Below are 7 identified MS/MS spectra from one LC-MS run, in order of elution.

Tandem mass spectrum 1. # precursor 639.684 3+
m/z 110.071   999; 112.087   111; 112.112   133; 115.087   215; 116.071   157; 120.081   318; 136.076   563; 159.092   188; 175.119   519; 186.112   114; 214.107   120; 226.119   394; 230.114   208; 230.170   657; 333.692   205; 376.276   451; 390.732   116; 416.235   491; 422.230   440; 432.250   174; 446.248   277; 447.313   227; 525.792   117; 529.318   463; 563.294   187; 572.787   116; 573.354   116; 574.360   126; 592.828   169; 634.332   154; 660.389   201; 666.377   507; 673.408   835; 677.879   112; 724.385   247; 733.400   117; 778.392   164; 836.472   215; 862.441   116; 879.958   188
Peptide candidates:
1) [TMT6plex]-LGRDGDLVEVAPGYAR - 0.90
Backbone bonds with an ion: 6 of 15; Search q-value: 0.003
Peak labels: imm(R-NH3) (112.087); imm(Y) (136.076); y(1) (175.119); int. APG (226.119); intact tag (230.170); b(6)^2 (422.230); y(5) (563.294); b(9)^2 (592.828); y(6) (634.332); b(11)^2 (677.879); y(7) (733.400); y(8) (862.441)

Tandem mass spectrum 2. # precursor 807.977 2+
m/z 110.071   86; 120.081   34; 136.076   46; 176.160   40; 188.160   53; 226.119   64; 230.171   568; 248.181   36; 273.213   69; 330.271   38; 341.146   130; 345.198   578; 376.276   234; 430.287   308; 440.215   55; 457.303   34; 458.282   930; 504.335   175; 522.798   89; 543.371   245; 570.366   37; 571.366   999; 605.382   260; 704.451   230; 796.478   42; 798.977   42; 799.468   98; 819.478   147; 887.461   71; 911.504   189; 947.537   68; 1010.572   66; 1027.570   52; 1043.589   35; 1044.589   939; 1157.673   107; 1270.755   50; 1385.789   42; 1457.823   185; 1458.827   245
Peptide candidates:
1) [TMT6plex]-DLLPQDVTQK[TMT6plex] - 0.99
Backbone bonds with an ion: 9 of 9; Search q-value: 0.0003
Peak labels: int. PQ (226.119); intact tag (230.171); int. PQD (341.146); b(1) (345.198); y(1) (376.276); a(2) (430.287); int. PQDV (440.215); b(2) (458.282); y(2) (504.335); y(7)^2 (522.798); a(3) (543.371); b(3) (571.366); y(3) (605.382); y(4) (704.451); b(5) (796.478); p-H2O^2 (798.977); p-NH3^2 (799.468); y(5) (819.478); b(6) (911.504); y(6) (947.537); b(7) (1010.572); y(7)-NH3 (1027.570); y(7) (1044.589); y(8) (1157.673); y(9) (1270.755)

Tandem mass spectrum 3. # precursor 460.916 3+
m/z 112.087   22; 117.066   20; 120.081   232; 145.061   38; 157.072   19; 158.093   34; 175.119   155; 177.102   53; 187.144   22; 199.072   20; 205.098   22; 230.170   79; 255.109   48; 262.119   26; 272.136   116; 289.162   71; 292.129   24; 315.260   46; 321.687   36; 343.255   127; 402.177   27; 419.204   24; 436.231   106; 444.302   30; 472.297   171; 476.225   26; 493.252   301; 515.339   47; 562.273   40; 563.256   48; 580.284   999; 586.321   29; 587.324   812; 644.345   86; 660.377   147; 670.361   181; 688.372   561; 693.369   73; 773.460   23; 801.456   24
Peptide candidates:
1) [TMT6plex]-LEDTISGFNR - 0.99
Backbone bonds with an ion: 9 of 9; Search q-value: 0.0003
Peak labels: imm(R-NH3) (112.087); int. SG-CO (117.066); imm(F) (120.081); int. SG (145.061); y(1)-NH3 (158.093); y(1) (175.119); int. GF-CO (177.102); int. GF (205.098); intact tag (230.170); int. FN (262.119); y(2)-NH3 (272.136); y(2) (289.162); int. SGF (292.129); a(1) (315.260); b(1) (343.255); y(3)-NH3 (419.204); y(3) (436.231); a(2) (444.302); b(2) (472.297); y(4)-NH3 (476.225); y(4) (493.252); y(5)-H2O (562.273); y(5)-NH3 (563.256); y(5) (580.284); b(3) (587.324); a(4) (660.377); b(4)-H2O (670.361); b(4) (688.372); y(6) (693.369); a(5) (773.460); b(5) (801.456)

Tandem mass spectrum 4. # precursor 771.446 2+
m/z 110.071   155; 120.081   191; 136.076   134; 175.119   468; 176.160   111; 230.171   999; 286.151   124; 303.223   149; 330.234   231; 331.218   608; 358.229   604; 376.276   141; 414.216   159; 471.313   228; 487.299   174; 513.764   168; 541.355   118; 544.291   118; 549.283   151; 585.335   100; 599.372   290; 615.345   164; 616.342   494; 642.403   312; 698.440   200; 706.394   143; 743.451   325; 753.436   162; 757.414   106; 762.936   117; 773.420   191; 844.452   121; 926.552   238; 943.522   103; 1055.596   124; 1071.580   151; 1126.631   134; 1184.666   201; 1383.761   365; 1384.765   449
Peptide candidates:
1) [TMT6plex]-QIQVLDEALQR - 0.99
Backbone bonds with an ion: 8 of 10; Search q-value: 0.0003
Peak labels: y(1) (175.119); intact tag (230.171); y(2)-NH3 (286.151); a(1) (330.234); b(1) (358.229); y(7)-NH3^2 (414.216); b(2) (471.313); y(4) (487.299); b(3) (599.372); y(5) (616.342); b(4) (698.440); p-NH3^2 (762.936); y(7) (844.452); b(6) (926.552); y(8) (943.522); b(7) (1055.596); y(9) (1071.580); b(8) (1126.631); y(10) (1184.666)

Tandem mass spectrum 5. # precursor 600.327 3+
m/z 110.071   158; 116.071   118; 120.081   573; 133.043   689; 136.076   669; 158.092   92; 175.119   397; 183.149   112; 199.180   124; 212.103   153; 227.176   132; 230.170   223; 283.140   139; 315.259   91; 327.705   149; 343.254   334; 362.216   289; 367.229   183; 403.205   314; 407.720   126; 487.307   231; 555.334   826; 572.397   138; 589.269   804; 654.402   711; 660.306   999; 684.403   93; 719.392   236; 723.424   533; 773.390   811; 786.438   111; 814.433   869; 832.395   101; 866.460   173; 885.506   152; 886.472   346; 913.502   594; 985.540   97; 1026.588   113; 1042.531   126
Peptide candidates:
1) [TMT6plex]-LPDVC[Carbamidomethyl]VILAGEGGNR - 0.99
Backbone bonds with an ion: 10 of 14; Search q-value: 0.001
Peak labels: imm(C(cam)) (133.043); y(1)-NH3 (158.092); y(1) (175.119); int. IL-CO (199.180); int. IL (227.176); intact tag (230.170); a(1) (315.259); b(1) (343.254); y(4) (403.205); b(3) (555.334); y(6) (589.269); b(4) (654.402); y(7) (660.306); y(8) (773.390); a(5) (786.438); b(5) (814.433); a(6) (885.506); y(9) (886.472); b(6) (913.502); y(10) (985.540); b(7) (1026.588)

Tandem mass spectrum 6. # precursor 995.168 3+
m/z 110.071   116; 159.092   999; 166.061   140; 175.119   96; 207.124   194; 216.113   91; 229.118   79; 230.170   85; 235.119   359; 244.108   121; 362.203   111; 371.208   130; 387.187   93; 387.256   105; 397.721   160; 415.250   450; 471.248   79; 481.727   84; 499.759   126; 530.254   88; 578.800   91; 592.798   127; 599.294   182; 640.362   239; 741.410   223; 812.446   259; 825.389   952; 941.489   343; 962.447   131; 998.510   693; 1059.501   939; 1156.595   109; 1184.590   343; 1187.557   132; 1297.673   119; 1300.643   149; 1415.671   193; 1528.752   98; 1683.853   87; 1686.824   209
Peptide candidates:
1) [TMT6plex]-GQPQTAEGWISALDLQPHPEGGFYR - 0.99
Backbone bonds with an ion: 17 of 24; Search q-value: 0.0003
Peak labels: imm(H) (110.071); imm(W) (159.092); y(1) (175.119); int. PH-CO (207.124); int. GW-CO (216.113); int. LD (229.118); intact tag (230.170); int. PH (235.119); int. GW (244.108); int. SALD (387.187); a(2) (387.256); b(2) (415.250); y(8)^2 (481.727); y(9)^2 (530.254); y(5) (599.294); b(4) (640.362); b(5) (741.410); b(6) (812.446); y(7) (825.389); b(7) (941.489); y(8) (962.447); b(8) (998.510); y(9) (1059.501); a(9) (1156.595); b(9) (1184.590); y(10) (1187.557); b(10) (1297.673); y(11) (1300.643); y(12) (1415.671); y(13) (1528.752); b(14) (1683.853); y(15) (1686.824)

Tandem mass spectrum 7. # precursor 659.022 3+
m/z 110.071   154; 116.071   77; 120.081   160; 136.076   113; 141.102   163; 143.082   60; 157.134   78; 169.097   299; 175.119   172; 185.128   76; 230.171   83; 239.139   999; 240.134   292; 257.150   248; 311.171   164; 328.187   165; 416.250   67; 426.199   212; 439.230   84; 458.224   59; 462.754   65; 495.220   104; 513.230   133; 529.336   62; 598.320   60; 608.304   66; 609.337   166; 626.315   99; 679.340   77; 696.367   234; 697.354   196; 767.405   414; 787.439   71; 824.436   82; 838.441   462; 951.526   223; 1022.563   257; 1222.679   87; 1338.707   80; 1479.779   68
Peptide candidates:
1) [Acetyl]-TLAPAAADSLAIAASGLTYR - 0.99
Backbone bonds with an ion: 12 of 19; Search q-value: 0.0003
Peak labels: a(1) (116.071); imm(Y) (136.076); int. AP-CO (141.102); int. AA (143.082); int. LA-CO (157.134); int. AP (169.097); y(1) (175.119); int. LA (185.128); b(2)-H2O (239.139); int. APA (240.134); b(2) (257.150); int. APAA (311.171); b(3) (328.187); int. PAAAD (426.199); y(3) (439.230); int. PAAADS (513.230); y(5) (609.337); y(6)-NH3 (679.340); y(6) (696.367); y(7) (767.405); y(17)^2 (824.436); y(8) (838.441); y(9) (951.526); y(10) (1022.563); y(12) (1222.679); y(15) (1479.779)

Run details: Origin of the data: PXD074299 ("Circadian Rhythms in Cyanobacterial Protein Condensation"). Organism: Synechococcus elongatus PCC 7942 = FACHB-805. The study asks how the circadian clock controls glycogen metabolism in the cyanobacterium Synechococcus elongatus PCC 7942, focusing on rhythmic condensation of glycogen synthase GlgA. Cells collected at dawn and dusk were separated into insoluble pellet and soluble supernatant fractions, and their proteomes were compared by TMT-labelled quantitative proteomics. Conditions of this sample: strain: PCC 7942; time: dawn; extract: insoluble pellet fraction. Digestion protease: trypsin. The peptide ions were fragmented by HCD; the mass spectrometer was Orbitrap Fusion Lumos.